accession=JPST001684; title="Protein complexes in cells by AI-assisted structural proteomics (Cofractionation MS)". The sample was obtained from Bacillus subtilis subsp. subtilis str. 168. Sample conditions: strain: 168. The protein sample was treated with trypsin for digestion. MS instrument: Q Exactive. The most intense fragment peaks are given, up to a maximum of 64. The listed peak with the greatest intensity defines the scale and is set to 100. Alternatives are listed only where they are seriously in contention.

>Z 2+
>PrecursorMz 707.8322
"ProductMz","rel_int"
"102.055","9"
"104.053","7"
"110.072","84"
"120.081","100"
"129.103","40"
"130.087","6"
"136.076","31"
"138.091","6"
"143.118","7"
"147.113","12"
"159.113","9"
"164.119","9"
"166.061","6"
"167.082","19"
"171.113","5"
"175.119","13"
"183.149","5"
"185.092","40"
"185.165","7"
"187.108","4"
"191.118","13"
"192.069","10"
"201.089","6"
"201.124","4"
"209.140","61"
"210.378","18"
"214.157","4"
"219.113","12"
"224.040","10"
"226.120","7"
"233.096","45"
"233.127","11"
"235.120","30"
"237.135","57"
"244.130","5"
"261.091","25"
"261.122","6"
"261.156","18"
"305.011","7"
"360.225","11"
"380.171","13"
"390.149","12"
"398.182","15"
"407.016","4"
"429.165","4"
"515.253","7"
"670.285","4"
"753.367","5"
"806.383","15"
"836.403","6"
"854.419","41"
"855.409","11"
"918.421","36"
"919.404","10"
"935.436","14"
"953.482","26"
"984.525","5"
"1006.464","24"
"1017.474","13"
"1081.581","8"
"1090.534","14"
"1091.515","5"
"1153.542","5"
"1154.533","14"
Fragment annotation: 120.081 -> immonium F; 110.072 -> immonium H; 918.421 -> y8; 136.076 -> immonium Y; 953.482 -> y9-CH4SO; 398.182 -> b3; 1090.534 -> y10-CH4SO; 1154.533 -> y10; 1017.474 -> y9; 175.119 -> y1; 380.171 -> b3-H2O; 233.127 -> a2; 104.053 -> immonium M; 261.122 -> b2; 753.367 -> y7-CH4SO; 670.285 -> y6
Proposed peptides:
1. YPHVTFFM[+15.9949]SGGR [90%]
Modified residues: oxidation on M8; Molecular formula: C65H91N17O17S; Calculated mass: 1413.6500 Da; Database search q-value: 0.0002; Protein match: 2,3-bisphosphoglycerate-independent phosphoglycerate mutase (gpmI, P39773); Location: 337-348; Species: Bacillus subtilis; Measured neutral mass: 1413.650 Da; Stretches of unproven order: Y1-P2, T5-F6, F7-G11